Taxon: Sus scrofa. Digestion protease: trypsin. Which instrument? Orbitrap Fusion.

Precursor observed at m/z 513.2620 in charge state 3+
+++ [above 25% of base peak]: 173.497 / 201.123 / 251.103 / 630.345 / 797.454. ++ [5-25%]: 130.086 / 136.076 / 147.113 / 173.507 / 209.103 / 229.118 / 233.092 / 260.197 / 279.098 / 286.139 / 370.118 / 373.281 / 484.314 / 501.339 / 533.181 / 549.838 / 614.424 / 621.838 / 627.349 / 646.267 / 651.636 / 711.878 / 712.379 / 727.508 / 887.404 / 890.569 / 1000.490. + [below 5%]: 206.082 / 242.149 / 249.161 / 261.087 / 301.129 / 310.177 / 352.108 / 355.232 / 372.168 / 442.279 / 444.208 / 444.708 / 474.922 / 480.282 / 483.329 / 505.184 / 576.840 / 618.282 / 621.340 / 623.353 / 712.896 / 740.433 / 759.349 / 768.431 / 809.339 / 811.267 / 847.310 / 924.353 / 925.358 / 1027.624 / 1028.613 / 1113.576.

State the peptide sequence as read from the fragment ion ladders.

For the precursor at m/z 513.2620 in charge state 3+, the neutral mass is 1536.764 Da.

y-ion series, C-terminus onward, starting at 19.018 (water plus a proton):
y1 147.113: +128.095 = K
y2 260.197: +113.084 = L/I
y3 373.281: +113.084 = L/I
y4 501.339: +128.058 = Q
y5 614.424: +113.085 = L/I
y6 727.508: +113.084 = L/I
y7 890.569: +163.061 = Y
y8 1027.624: +137.055 = H
Remainder from the last y ion to MH+: 510.15 = a gap (residues unknown)

b series, N-terminal residue first, counted from a proton (1.007):
b2 279.098: +278.091 = a gap consistent with D + Y, or F + M, or M + M(+15.99)
b? 811.267: +532.169 = a gap (residues unknown)
b? 924.353: +113.086 = L/I

The complement of y 1027.624 lies 232.06 from b 279.098: a gap consistent with A + C(+58.01)

Combined: [gap 278.091][gap 232.06]HYLLQLLK. These steps give only the mass of each gap. I and L are not distinguished.

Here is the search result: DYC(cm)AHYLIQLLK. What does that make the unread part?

- DY: calculated 278.090, observed 278.091
- C(cm)A: calculated 232.052, observed 232.06
Its calculated mass is 1536.765 Da, and the precursor gives 1536.764.

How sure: 99%
Explained peaks: a2 (251.103), y10++ (630.345), y7 (890.569), imm Y (136.076), y6 (727.508), y5 (614.424), int. C(cm)AH (370.118), y1 (147.113), y9++ (549.838), y4 (501.339), y2 (260.197), int. YC(cm)AH (533.181), y1-NH3 (130.086), y4-NH3 (484.314), b2 (279.098), y3 (373.281), y11++ 13C (712.379), y11++ (711.878), int. AH (209.103), y4-H2O (483.329), y8 (1027.624), b7 13C (925.358), b7 (924.353), int. LIQ (355.232), b6 (811.267), y11+++ (474.922), int. IQ (242.149), int. HY (301.129), int. AHY (372.168), b2-H2O (261.087)
Probable co-eluting peptide: DLGLFGLYK (2+, m/z 513.29): b2 (229.118), b3 (286.139), y2 (310.177), y4 (480.282), y5 (627.349), y6 (740.433), y7 (797.454)